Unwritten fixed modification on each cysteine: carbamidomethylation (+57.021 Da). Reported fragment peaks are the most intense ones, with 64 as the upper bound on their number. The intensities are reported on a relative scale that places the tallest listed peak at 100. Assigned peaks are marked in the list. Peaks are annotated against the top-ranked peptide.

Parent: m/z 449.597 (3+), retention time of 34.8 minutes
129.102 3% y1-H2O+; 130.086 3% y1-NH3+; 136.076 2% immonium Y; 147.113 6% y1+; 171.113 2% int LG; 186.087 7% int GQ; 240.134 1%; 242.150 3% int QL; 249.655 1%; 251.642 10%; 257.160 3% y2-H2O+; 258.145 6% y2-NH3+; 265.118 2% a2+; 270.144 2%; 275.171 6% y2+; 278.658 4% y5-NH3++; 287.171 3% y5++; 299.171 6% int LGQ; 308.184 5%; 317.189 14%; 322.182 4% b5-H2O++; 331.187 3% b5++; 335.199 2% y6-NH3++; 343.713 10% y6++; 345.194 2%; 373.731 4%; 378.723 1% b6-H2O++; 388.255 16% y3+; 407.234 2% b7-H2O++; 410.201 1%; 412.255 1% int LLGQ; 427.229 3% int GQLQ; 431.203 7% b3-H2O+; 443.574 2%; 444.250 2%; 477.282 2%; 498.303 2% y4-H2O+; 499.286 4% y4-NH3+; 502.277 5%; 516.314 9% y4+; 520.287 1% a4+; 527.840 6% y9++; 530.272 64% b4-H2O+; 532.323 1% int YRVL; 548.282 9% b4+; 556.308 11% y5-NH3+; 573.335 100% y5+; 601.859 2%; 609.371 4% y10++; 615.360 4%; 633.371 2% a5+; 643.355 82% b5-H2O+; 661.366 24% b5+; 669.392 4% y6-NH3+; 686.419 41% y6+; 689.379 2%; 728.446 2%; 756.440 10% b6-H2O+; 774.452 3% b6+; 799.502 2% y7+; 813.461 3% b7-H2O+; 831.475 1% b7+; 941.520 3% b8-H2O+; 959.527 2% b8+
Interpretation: EYRVLLGQLQK [firm]
Modifications: none | Monoisotopic mass: 1345.7718 Da | Bond coverage: 9 of 10 | Observed mass: 1345.769 Da | Residues the ladder does not order: R3-V4

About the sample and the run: The sample: run type: standard. Frag. method: HCD. The peptides are synthetic standards.